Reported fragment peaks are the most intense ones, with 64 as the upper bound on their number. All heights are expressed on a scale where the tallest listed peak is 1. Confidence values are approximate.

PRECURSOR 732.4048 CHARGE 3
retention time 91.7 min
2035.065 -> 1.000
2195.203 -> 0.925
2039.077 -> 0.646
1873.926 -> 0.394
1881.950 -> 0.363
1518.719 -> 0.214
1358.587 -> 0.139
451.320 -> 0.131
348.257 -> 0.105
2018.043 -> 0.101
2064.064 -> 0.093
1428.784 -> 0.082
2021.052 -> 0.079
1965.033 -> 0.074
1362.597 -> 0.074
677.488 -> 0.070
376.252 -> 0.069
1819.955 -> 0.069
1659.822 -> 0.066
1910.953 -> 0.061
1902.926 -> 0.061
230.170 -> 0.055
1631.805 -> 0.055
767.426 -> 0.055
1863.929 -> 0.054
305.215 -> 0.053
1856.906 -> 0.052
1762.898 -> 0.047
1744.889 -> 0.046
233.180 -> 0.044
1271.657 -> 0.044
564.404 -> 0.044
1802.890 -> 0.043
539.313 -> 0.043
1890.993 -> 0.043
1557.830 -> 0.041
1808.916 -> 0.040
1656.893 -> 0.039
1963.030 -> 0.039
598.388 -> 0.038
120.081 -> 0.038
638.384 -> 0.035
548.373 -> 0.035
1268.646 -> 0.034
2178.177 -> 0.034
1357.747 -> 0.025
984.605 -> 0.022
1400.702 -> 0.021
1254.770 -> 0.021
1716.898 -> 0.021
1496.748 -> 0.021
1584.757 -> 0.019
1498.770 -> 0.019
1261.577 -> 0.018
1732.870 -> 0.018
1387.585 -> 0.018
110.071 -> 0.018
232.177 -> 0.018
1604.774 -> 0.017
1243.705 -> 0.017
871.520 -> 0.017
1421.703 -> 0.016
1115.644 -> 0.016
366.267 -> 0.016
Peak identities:
451.320	y1
564.404	y2
677.488	y3
871.520	y5
984.605	y6
1115.644	y7
1243.705	y8
1357.747	y9
1428.784	y10
1557.830	y11
1656.893	y12
1819.955	y13
376.252	b1
539.313	b2
638.384	b3
767.426	b4
1518.719	b11
1631.805	b12
1744.889	b13
348.257	a1
1716.898	a13
2195.203	parent
305.215	cleaved tag
Match: [TMTpro]-AYVEANQMLGDLIK[TMTpro] + a sodium ion in place of a proton (+21.982 Da) (site open) (90%)
Protein match: Pyruvate carboxylase, mitochondrial (Pc, P52873)
Position in protein: 893-906
Neutral mass: 2194.193 Da

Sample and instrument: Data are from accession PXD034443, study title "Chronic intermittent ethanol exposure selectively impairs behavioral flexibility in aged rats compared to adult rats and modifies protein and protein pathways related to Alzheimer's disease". Sample source (organism): Rattus norvegicus. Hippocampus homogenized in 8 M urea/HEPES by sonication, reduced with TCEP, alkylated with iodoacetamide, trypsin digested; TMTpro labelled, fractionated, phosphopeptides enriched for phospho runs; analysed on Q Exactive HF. Experimental condition: material: hippocampus; time: aged (70 weeks old at start); tmt mix: ethanol gavage and water gavage rats; fraction: 6. Protease used: trypsin. The instrument used was Q Exactive HF.